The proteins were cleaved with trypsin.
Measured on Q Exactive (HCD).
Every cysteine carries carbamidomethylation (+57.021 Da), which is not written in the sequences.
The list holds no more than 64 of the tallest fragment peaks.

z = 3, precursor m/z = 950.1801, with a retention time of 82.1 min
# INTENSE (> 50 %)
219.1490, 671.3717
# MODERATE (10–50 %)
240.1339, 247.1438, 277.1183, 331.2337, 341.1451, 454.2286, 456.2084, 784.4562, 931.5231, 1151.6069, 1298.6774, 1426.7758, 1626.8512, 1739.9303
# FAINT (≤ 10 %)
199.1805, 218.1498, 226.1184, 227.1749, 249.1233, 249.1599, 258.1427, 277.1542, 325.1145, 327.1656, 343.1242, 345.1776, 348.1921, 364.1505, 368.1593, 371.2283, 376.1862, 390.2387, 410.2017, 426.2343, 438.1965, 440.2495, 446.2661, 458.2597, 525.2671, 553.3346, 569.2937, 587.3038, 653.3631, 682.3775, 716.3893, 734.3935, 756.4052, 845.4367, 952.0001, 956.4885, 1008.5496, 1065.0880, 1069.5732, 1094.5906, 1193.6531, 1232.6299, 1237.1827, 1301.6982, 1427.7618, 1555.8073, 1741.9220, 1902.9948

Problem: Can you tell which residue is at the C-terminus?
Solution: Lysine, written K.

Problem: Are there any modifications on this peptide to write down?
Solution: No.

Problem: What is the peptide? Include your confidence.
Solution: VFESGSILLYLAEKFGYFLPQDLAK
Confidence: very high, 99%
Next best: nothing close

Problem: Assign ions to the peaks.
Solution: [(218.15, "y2"), (331.23, "y3"), (446.27, "y4"), (671.37, "y6"), (784.46, "y7"), (931.52, "y8"), (1094.59, "y9"), (1151.61, "y10"), (1298.68, "y11"), (1426.78, "y12"), (1555.81, "y13"), (1626.85, "y14"), (1739.93, "y15"), (1902.99, "y16"), (952.00, "y16++"), (1008.55, "y17++"), (1065.09, "y18++"), (1193.65, "y21++"), (1237.18, "y22++"), (1301.70, "y23++"), (247.14, "b2"), (376.19, "b3"), (653.36, "y6-H2O"), (219.15, "a2"), (348.19, "a3"), (199.18, "int IL-CO"), (226.12, "int PQ"), (227.17, "int IL"), (240.13, "int EK-H2O"), (249.12, "int FE-CO"), (249.16, "int LY-CO"), (258.14, "int EK"), (277.12, "int FE"), (277.15, "int LY"), (341.15, "int PQD"), (345.18, "int SGSI"), (364.15, "int FES"), (368.16, "int FGY"), (371.23, "int GSIL"), (390.24, "int LLY"), (454.23, "int LPQD"), (525.27, "int PQDLA")]